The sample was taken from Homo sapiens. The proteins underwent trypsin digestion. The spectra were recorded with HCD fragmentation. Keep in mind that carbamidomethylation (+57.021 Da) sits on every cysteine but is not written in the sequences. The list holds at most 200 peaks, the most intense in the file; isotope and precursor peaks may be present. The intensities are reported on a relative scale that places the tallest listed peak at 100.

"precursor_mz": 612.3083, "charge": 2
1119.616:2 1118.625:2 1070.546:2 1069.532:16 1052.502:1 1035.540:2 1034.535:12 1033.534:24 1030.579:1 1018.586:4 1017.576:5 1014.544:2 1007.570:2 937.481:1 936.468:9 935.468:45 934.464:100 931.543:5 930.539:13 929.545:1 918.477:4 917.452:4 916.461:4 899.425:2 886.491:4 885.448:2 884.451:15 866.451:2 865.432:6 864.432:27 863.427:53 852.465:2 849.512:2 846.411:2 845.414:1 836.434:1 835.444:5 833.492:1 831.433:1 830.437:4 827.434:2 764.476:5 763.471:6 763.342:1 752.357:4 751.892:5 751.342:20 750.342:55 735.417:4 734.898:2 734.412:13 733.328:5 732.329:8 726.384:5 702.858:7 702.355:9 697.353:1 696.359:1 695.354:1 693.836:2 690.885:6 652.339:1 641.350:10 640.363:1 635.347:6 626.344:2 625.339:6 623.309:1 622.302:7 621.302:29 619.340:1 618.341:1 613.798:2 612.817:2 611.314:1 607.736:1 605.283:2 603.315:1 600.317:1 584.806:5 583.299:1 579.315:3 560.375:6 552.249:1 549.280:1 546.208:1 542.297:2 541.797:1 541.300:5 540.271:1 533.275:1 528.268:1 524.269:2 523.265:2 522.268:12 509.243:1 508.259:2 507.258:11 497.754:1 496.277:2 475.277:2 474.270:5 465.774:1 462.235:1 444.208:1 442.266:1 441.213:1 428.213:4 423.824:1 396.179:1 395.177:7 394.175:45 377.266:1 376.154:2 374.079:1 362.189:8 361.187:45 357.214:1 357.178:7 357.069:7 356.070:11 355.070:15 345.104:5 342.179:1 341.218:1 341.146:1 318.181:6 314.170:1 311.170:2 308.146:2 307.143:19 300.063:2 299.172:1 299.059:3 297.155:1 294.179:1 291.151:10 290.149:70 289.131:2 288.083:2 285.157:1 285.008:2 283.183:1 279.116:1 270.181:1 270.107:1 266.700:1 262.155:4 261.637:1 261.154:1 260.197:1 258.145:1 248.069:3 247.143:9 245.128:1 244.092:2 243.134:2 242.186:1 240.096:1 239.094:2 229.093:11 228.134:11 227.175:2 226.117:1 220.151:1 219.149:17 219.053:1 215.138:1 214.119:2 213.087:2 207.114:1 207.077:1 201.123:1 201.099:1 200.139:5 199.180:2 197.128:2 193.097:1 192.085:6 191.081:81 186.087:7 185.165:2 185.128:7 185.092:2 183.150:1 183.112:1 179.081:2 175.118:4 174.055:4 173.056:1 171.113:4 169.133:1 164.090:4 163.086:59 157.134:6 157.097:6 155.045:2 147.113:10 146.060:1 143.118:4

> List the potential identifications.
[Carbamyl]-FVALENISCK
Certainty: secure, 99%

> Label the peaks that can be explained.
int VA-CO = 143.118, y1 = 147.113, int AL-CO = 157.134, a1 = 163.086, a1 13C = 164.090, int VA = 171.113, int IS-H2O = 183.112, int AL = 185.128, b1 = 191.081, b1 13C = 192.085, int NI-CO = 200.139, int IS = 201.123, int LE-CO = 215.138, int NI = 228.134, int LE = 243.134, int EN = 244.092, int SC = 248.069, a2 = 262.155, y2-H2O = 289.131, b2 = 290.149, b2 13C = 291.151, y2 = 307.143, y2 13C = 308.146, int ALE = 314.170, int LEN = 357.178, b3 = 361.187, b3 13C = 362.189, y3 = 394.175, y3 13C = 395.177, y3 13C2 = 396.179, int ALEN = 428.213, int ENIS = 444.208, b4 = 474.270, b4 13C = 475.277, y4 = 507.258, y4 13C = 508.259, b5 = 603.315, y5 = 621.302, y5 13C = 622.302, y5 13C2 = 623.309, y6-H2O = 732.329, y6-H2O 13C = 733.328, y6 = 750.342, y6 13C = 751.342, b7 = 830.437, b7 13C = 831.433, y7-H2O = 845.414, y7 = 863.427, y7 13C = 864.432, y7 13C2 = 865.432, y8-H2O = 916.461, y8 = 934.464, y8 13C = 935.468, y8 13C2 = 936.468, y9 = 1033.534, y9 13C = 1034.535, y9 13C2 = 1035.540